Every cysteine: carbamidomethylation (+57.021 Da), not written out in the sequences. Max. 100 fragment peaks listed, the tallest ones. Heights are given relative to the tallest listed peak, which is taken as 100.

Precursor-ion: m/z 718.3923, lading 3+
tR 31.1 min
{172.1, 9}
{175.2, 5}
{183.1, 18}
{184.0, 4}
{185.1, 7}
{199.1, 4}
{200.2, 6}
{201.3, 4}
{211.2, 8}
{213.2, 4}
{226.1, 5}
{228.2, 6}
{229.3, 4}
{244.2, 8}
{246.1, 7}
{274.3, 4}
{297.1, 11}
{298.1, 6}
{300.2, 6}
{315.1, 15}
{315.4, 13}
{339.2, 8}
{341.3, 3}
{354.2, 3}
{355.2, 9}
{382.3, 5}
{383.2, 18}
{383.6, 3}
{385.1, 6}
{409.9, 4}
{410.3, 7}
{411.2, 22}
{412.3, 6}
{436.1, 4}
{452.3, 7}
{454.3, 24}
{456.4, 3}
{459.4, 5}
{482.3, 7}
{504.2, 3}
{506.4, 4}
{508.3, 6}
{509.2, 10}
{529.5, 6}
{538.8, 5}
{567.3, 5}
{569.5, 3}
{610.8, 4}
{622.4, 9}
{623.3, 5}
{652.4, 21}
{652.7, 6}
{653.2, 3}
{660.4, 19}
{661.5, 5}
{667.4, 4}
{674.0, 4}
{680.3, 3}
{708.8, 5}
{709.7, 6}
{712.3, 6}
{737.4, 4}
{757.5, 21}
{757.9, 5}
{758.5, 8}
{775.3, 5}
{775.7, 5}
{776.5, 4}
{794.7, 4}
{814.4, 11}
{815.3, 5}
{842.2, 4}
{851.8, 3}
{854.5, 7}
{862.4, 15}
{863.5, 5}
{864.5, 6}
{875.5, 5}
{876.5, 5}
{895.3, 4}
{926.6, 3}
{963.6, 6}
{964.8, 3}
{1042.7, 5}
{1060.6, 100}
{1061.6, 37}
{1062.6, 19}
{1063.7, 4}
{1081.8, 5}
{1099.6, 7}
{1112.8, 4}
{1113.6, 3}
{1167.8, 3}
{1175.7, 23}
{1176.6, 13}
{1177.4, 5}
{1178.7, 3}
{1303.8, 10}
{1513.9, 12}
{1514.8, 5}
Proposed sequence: QADIVLPLKDPTSDMAVIAR, 99%
Chemical formula: C94H161N25O30S; Monoisotopic mass: 2152.1562 Da; Precursor mass error: -0.5 ppm; Explained intensity: 53%; Bond coverage: 14 of 19; Precursor neutral mass: 2152.155 Da
Assigned peaks: 1060.6 (y10+), 1061.6 (y10+ isotope), 1175.7 (y11+), 411.2 (b4-NH3+), 652.4 (y12++ or y18+++), 757.5 (y14++ or y7-H2O+), 660.4 (y6+), 183.1 (b2-NH3+), 315.1 (b3+), 862.4 (y8+), 1176.6 (y11+ isotope), 1513.9 (y14+), 814.4 (y15++), 297.1 (b3-H2O+), 1303.8 (y12+), 509.2 (b5-H2O+), 622.4 (b6-H2O+), 172.1 (a2+), 246.1 (y2+), 410.3 (b4-H2O+), 529.5 (y5+), 228.2 (y2-H2O+), 200.2 (b2+), 412.3 (b4-NH3+ isotope), 963.6 (y9+), 661.5 (y6+ isotope), 1514.8 (y14+ isotope), 175.2 (y1+), 737.4 (b7+), 341.3 (y3-H2O+)

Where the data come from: The material is from Chlamydomonas reinhardtii. Affinity purification-mass spectrometry of Venus-3xFLAG-tagged chloroplast proteins in Chlamydomonas reinhardtii was used to map chloroplast protein-protein interactions. Each tagged bait line was purified twice from independently grown cultures, and co-purifying proteins were identified by LC-MS/MS. Experimental condition: material: cells; genotype: expressing Venus-3xFLAG-tagged chloroplast protein; treatment: anti-FLAG affinity purification; medium: TP medium, air bubbling, 150 umol photons m-2 s-1 light; extract: FLAG pull-down eluate, in-gel tryptic digest. Digested with trypsin. The data come from Orbitrap Fusion Lumos. Fragment masses are of low resolution, good to about 0.5 m/z.